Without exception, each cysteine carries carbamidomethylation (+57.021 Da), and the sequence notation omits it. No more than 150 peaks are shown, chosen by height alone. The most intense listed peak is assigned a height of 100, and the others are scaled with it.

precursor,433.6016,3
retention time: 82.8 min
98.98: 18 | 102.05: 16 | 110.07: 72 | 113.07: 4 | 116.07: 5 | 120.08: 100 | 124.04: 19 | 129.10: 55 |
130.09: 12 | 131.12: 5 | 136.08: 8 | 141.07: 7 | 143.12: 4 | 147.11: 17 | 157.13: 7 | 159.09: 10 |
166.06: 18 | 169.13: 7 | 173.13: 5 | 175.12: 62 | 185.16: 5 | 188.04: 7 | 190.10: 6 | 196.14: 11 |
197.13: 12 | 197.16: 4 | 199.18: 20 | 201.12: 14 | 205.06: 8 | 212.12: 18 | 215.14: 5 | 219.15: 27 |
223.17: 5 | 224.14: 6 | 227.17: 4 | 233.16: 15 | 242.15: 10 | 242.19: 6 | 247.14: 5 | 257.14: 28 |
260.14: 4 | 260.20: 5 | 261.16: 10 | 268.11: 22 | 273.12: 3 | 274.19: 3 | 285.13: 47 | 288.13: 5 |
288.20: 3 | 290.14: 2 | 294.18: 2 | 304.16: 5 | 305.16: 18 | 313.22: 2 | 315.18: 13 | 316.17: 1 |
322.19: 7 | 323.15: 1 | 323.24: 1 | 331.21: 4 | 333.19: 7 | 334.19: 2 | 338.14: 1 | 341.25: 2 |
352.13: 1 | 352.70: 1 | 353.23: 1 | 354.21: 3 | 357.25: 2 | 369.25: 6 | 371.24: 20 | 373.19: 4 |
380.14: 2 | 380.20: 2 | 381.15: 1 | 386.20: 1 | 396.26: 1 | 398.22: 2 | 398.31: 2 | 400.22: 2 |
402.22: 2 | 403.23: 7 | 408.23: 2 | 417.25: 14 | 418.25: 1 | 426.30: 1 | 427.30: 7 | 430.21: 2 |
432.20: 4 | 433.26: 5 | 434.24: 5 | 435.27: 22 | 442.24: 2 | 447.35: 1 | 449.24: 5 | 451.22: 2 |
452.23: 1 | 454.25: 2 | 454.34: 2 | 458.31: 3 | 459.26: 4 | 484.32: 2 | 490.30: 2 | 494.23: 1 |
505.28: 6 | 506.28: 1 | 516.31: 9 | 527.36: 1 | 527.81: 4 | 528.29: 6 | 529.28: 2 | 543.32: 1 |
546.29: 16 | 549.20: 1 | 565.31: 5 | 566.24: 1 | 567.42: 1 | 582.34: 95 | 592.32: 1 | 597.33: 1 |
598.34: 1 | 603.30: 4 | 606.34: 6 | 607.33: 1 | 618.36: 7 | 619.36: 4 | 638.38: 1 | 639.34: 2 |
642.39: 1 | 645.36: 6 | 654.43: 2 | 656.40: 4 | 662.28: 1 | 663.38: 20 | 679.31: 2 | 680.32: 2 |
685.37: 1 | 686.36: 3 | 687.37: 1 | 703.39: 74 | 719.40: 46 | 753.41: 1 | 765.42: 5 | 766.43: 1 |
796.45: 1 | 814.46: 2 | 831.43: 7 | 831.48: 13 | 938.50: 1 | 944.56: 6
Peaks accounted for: immonium F 120.08, y1 175.12, a2 199.18, b2 227.17, y2 274.19, y3 331.21, internal PFQ 373.19, internal PFQG 430.21, y4-NH3 442.24, y4 459.26, internal PFQGV 529.28, y5 606.34, y6-NH3 686.36, y6 703.39, y7-NH3 814.46, y7 831.48, y8 944.56
Proposed peptide: ILQLKPFQGVR, very high, 99%
Elemental formula: C61H103N17O14
Calculated monoisotopic mass: 1297.7870 Da
Mass error: -3.1 ppm
Cleavages seen: 9 of 10
Probably mixed in: KLAITEVELER, 3+, precursor 434.25. Ions: b2 242.19, y2 304.16, b3 313.22, y3 417.25, b4 426.30, b5 527.36, y4 546.29, y5 645.36, b6 656.40

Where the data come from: The sample was taken from Schistosoma mansoni. Recorded for this sample: material: male posterior third (back end); time: adult, 45 days after mouse infection; sex: male. Proteolysis was carried out with trypsin.